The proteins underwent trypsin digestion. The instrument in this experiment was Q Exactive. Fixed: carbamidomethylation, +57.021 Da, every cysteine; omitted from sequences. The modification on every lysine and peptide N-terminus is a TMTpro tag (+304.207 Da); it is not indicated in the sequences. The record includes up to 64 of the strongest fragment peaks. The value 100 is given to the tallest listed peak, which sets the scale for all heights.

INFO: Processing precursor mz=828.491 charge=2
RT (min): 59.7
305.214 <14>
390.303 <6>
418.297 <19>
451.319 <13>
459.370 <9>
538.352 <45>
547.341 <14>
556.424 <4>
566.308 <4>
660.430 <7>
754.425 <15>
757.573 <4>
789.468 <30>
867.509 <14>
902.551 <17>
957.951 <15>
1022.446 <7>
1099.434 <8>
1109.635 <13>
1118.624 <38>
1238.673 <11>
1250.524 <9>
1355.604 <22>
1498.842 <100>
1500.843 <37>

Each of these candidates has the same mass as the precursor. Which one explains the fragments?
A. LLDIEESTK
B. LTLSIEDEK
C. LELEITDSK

The peptide is LELEITDSK (C).

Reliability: 0.99
Labelled peaks: 305.214 = tag ion | 390.303 = a1 | 418.297 = b1 | 451.319 = y1 | 538.352 = y2 | 547.341 = b2 | 660.430 = b3 | 754.425 = y4 | 789.468 = b4 | 867.509 = y5 | 902.551 = b5 | 1109.635 = y7 | 1118.624 = b7 | 1238.673 = y8